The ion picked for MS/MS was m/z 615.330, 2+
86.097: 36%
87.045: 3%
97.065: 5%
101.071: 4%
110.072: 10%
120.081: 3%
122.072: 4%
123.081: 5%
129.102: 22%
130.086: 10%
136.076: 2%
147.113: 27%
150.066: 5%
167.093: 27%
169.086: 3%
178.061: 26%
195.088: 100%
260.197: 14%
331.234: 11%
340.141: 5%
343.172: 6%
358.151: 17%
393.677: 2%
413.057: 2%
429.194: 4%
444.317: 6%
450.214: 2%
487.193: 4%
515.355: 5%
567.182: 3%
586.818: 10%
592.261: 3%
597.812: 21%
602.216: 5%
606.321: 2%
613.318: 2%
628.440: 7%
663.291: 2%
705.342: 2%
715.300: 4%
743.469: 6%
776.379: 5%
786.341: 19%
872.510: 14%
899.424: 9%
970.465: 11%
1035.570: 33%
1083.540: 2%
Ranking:
1. GHYEDIALALK (99%)
Monoisotopic mass: 1228.6452 Da | Intensity explained: 80% | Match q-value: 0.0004 | Observed mass: 1228.645 Da | Order not fixed by the main ion series: none
Ions assigned: 147.11 = y1 +K, 260.20 = y2 +L, 331.23 = y3 +A, 444.32 = y4 +L, 515.36 = y5 +A, 628.44 = y6 +I, 743.47 = y7 +D, 872.51 = y8 +E, 1035.57 = y9 +Y, 586.82 = y10 2+ +H, 195.09 = b2 +GH, 358.15 = b3 +Y, 487.19 = b4 +E, 602.22 = b5 +D, 715.30 = b6 +I, 786.34 = b7 +A, 393.68 = b7 2+, 899.42 = b8 +L, 450.21 = b8 2+, 970.47 = b9 +A, 1083.54 = b10 +L, 129.10 = y1-H2O, 130.09 = y1-NH3, 340.14 = b3-H2O, 167.09 = a2, 606.32 = prec-H2O 2+, 86.10 = Imm-L/I, 110.07 = Imm-H, 136.08 = Imm-Y

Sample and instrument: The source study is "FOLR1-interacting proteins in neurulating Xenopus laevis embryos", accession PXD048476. The sample analysed here came from Xenopus laevis. Proteolysis: trypsin. Mass spectrometer used: Q Exactive.